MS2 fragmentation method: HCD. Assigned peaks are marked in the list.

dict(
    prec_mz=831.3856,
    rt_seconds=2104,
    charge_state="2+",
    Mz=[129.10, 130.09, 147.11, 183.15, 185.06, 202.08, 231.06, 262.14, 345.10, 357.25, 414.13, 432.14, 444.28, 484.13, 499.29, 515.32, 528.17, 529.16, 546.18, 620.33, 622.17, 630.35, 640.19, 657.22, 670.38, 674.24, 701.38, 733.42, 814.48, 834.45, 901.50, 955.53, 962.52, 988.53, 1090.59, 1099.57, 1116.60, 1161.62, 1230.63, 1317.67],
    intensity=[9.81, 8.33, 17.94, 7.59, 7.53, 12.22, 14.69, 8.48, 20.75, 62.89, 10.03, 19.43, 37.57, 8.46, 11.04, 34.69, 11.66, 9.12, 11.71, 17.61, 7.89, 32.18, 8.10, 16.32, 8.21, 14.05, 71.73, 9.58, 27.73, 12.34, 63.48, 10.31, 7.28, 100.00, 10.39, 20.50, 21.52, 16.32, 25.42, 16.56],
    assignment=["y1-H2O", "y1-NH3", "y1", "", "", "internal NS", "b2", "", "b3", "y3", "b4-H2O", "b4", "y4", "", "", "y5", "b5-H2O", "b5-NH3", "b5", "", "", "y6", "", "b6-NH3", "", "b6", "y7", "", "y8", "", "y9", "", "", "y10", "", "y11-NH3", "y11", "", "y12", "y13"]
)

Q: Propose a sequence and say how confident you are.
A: DDNSNQSSIADASPIK, 0.99